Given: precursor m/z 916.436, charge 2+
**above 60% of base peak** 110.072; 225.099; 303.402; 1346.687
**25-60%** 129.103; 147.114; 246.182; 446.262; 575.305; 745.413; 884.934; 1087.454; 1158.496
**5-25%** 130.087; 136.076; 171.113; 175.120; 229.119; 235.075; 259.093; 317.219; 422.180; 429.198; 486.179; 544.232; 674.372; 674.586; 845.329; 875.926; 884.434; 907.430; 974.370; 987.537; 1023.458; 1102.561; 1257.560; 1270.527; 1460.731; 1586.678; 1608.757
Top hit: HSM(+15.99)NPFDEIAVEEAVK - 99%
Formula: C79H122N20O28S; Calculated mass: 1830.8458 Da; Bonds covered: 13 of 15; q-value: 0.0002; Protein: Electron transfer flavoprotein subunit beta (Etfb, Q8MR58)
Fragment matches: y_1 at 147.114; y_2 at 246.182; y_3 at 317.219; y_4 at 446.262; y_5 at 575.305; y_6 at 674.372; y_7 at 745.413; y_9 at 987.537; y_10 at 1102.561; y_12 at 1346.687; y_13 at 1460.731; b_2 at 225.099; b_4 at 486.179; b_7 at 845.329; b_8 at 974.370; b_9 at 1087.454; b_9^2 at 544.232; b_10 at 1158.496; b_11 at 1257.560; b_14 at 1586.678; y_1-H2O at 129.103; y_1-NH3 at 130.087; b_4-CH4SO at 422.180; b_9-CH4SO at 1023.458; precursor-CH4SO^2 at 884.434; precursor-H2O^2 at 907.430; AV internal at 171.113; VE internal at 229.119; SM(+15.99) internal at 235.075; EE internal at 259.093; DEIA internal at 429.198; imm. H at 110.072; precursor-CH4SO^2 13C at 884.934

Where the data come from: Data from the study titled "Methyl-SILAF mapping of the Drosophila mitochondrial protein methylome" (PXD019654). The sample material stems from Drosophila melanogaster. Proteins were proteolysed with trypsin. Fragmentation: HCD.